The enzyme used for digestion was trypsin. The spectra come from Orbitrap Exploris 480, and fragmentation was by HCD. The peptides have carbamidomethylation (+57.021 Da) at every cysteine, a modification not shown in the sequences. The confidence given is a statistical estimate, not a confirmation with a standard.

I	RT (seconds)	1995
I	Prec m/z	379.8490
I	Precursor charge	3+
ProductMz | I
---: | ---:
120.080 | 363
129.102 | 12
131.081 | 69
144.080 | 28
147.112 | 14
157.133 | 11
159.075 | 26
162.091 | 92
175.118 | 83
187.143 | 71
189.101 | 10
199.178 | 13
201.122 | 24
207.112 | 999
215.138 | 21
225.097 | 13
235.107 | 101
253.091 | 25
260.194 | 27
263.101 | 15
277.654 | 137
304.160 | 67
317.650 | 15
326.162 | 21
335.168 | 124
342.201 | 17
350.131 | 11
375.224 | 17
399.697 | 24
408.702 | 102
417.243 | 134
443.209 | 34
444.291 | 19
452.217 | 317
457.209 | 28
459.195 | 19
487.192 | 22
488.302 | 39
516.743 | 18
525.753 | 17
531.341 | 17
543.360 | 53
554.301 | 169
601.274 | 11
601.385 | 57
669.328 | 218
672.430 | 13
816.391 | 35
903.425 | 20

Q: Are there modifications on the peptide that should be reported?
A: No.

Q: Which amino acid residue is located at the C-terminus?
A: Residue: arginine (R).

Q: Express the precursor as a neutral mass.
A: 1136.525 Da, obtained as 3 × (m/z − 1.00728).

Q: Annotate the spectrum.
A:
- 207.112: a2+
- 120.080: immonium F
- 452.217: y7++
- 669.328: y5+
- 554.301: y4+
- 277.654: y4++
- 417.243: y3+
- 335.168: y5++
- 408.702: y6++
- 235.107: b2+
- 175.118: y1+
- 304.160: y2+
- 816.391: y6+
- 443.209: y7-H2O++
- 253.091: DH internal
- 399.697: y6-H2O++
- 487.192: SFDH internal
- 326.162: y5-H2O++
- 903.425: y7+
- 516.743: y8-H2O++
- 525.753: y8++
- 263.101: FD internal
- 225.097: DH-CO internal
- 350.131: SFD internal

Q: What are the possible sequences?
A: SFSFDHLER
Estimated probability: 99%